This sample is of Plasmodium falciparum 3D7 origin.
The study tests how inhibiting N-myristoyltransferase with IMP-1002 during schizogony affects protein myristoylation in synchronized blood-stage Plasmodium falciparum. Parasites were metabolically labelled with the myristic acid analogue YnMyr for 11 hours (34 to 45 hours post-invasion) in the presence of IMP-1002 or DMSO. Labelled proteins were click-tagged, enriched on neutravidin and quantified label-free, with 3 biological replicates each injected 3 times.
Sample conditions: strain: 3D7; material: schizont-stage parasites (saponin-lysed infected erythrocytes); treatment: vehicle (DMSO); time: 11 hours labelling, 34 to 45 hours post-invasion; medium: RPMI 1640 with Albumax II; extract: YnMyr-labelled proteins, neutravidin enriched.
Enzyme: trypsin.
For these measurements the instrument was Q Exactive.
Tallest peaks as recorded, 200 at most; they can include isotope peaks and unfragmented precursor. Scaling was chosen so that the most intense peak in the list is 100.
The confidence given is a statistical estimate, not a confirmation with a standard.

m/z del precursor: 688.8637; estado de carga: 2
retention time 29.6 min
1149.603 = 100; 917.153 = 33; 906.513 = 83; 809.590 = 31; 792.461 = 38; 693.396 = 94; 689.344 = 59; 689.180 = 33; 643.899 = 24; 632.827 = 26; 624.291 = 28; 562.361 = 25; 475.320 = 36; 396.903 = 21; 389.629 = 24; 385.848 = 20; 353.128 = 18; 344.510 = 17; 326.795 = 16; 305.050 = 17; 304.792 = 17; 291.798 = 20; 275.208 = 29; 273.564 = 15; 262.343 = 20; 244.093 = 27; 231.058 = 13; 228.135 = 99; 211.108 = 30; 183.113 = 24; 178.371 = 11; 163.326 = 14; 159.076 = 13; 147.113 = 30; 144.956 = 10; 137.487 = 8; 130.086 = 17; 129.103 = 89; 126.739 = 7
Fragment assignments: 129.103 y(1)-H2O | 130.086 y(1)-NH3 | 147.113 y(1) | 211.108 b(2)-NH3 | 228.135 b(2) | 244.093 internal-NE | 275.208 y(2) | 475.320 y(4) | 562.361 y(5) | 693.396 y(6) | 792.461 y(7) | 906.513 y(8) | 1149.603 y(10)
Assignment: LNNENVMSSLKK (near certain)
PTMs: none | Precursor error: -0.1 ppm | Share of listed intensity explained: 56% | Bond coverage: 8 of 11 | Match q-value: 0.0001 | Source protein: UDP-galactose transporter, putative (PF3D7_1113300, Q8IIM9) | Location: 86-97 | Species: Plasmodium falciparum | Neutral mass: 1375.713 Da